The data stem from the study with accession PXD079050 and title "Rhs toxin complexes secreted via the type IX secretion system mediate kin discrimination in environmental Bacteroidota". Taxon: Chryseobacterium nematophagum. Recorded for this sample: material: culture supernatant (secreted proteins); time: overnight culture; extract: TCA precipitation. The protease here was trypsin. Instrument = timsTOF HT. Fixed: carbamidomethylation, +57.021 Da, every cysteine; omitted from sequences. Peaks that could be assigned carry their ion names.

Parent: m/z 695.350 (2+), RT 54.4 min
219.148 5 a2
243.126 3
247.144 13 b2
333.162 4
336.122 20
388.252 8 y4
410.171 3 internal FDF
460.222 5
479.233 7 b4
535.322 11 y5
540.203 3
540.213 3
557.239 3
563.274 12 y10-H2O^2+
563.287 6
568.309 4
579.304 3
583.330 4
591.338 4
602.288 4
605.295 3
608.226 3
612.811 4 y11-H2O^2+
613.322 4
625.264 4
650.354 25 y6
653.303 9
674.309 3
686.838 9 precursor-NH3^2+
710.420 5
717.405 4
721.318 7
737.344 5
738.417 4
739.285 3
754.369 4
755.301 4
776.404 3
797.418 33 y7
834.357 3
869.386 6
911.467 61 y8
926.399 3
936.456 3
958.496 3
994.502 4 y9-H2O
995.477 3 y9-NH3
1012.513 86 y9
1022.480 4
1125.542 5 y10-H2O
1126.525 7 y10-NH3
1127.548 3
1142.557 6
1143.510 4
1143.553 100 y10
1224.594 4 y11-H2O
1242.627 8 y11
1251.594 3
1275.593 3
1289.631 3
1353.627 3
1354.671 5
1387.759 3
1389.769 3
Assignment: FVMTNFDFLGAK
Confidence: 99%
PTMs: none | Chemical formula: C66H96N14O17S | Calculated monoisotopic mass: 1388.6799 Da | Matched intensity: 68% | Cleavages seen: 8 of 11 | Residues whose order the peaks leave open: L9-K12